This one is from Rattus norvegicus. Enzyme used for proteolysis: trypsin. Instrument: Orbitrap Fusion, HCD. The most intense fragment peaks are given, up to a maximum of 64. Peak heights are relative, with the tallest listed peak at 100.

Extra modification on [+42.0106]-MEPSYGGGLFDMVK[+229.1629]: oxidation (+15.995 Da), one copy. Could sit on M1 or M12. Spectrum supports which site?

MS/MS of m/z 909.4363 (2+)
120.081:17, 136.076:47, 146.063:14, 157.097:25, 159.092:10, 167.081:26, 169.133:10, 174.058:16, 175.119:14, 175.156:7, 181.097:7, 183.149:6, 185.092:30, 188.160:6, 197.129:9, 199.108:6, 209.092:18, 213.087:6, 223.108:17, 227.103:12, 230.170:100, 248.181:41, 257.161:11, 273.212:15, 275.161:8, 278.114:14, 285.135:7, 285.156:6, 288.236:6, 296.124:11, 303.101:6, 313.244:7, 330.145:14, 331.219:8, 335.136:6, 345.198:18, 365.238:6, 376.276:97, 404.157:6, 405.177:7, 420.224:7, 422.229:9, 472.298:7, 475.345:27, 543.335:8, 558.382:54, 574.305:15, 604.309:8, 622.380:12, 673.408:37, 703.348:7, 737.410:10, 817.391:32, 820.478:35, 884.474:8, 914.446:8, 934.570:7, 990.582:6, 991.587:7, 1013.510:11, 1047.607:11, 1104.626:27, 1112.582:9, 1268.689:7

The modification is assigned to M12: [+42.0106]-MEPSYGGGLFDM[+15.9949]VK[+229.1629]. It is M12, and not M1, that fits b1 at 174.058, y3 at 622.380 and y4 at 737.410.

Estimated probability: 99%
Assignments: 120.081 (imm F) | 136.076 (imm Y) | 146.063 (a1) | 174.058 (b1) | 230.170 (cleaved tag) | 278.114 (int(YGG)) | 285.156 (int(GGGL)) | 303.101 (b2) | 335.136 (int(YGGG)) | 376.276 (y1) | 405.177 (int(PSYG)) | 475.345 (y2) | 558.382 (y3-CH4SO) | 622.380 (y3) | 673.408 (y4-CH4SO) | 737.410 (y4) | 820.478 (y5-CH4SO) | 884.474 (y5) | 990.582 (y7-CH4SO) | 991.587 (y7-CH4SO isotope) | 1047.607 (y8-CH4SO) | 1104.626 (y9-CH4SO)